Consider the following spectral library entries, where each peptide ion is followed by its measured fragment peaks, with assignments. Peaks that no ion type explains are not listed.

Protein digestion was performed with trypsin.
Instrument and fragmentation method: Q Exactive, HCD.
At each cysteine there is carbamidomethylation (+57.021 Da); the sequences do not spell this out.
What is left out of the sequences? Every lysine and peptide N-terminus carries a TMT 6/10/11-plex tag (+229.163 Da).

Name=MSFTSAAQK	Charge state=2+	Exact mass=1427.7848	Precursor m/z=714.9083
m/z;height [%];label
101.072;12.5;Q immonium
120.082;20.2;F immonium
230.173;100.0;whole tag
333.220;10.3;a1
361.214;15.3;b1
376.279;33.6;y1
420.252;5.8;a2
448.248;15.6;b2
504.338;6.3;y2
575.375;10.8;y3
696.365;10.2;b4
834.501;7.5;y6
925.469;7.1;b7
1068.585;7.5;y8
Reliability: 99%

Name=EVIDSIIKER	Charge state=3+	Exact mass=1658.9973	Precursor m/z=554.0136
m/z;height [%];label
112.088;10.3;R-NH3 immonium
175.121;71.6;y1
230.173;100.0;whole tag
359.216;31.3;b1
458.286;30.0;b2
487.818;68.1;y6^2
644.402;7.6;y3-NH3
651.407;12.4;y9^2
686.398;38.0;b4
755.420;8.1;b5-H2O
773.430;19.1;b5
886.518;10.5;b6
1089.648;7.5;y7
Reliability: 99%